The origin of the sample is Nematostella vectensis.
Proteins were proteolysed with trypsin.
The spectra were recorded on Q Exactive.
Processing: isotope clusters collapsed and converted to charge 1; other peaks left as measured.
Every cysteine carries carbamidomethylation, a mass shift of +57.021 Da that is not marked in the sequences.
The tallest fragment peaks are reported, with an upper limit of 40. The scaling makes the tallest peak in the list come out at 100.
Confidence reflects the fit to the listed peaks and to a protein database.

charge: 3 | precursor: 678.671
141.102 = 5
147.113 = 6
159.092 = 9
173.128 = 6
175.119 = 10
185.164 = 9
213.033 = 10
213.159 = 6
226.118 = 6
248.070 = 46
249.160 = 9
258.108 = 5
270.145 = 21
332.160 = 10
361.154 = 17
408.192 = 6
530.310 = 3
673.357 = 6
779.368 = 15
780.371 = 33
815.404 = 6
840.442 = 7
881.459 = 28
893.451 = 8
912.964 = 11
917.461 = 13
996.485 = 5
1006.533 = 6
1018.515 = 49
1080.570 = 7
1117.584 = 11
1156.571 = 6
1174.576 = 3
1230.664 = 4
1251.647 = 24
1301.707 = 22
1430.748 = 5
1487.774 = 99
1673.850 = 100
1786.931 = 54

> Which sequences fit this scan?
1) SCLWGEALVHHAEAQVAR, 99%

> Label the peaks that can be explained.
* 159.092 = imm W
* 175.119 = y1
* 185.164 = internal LV-CO
* 213.159 = internal LV
* 248.070 = b2
* 258.108 = internal GEA
* 361.154 = b3
* 673.357 = y6
* 881.459 = y8
* 1018.515 = y9
* 1117.584 = y10
* 1230.664 = y11
* 1301.707 = y12
* 1430.748 = y13
* 1487.774 = y14
* 1673.850 = y15
* 1786.931 = y16

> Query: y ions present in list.
y1, y6, y8, y9, y10, y11, y12, y13, y14, y15 and y16.